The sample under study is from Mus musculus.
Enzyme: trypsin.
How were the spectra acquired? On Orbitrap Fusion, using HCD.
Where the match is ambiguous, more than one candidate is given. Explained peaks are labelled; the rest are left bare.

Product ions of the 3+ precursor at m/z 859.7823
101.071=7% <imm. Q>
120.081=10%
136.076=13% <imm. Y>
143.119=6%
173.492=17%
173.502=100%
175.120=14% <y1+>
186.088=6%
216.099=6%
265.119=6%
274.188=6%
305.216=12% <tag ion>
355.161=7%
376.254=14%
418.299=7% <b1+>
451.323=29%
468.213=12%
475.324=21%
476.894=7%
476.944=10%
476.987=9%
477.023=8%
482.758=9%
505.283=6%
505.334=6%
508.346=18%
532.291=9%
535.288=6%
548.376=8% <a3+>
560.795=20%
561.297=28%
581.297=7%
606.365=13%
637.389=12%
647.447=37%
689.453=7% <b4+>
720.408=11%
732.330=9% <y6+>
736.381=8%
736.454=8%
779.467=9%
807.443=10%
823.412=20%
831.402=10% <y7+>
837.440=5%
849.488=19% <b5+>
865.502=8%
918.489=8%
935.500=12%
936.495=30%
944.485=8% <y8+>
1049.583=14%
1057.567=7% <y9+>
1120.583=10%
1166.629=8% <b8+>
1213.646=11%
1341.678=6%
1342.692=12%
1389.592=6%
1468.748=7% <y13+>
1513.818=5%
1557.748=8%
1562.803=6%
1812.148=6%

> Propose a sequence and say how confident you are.
(tmtpro)-ITGLC(cam)PYGPQEILVADEQNR
Assignment confidence: almost certain
Alternatives: -
Apparently also in the isolation window: (tmtpro)-AVMNSQQGIEYILSNQGYVR (3+), giving 274.188 is y2+, 475.324 is b2+, 606.365 is b3+, 720.408 is b4+, 736.381 is y6+, 807.443 is b5+, 823.412 is y7+, 935.500 is b6+, 936.495 is y8+, 1049.583 is y9+, 1120.583 is b8+, 1341.678 is y11+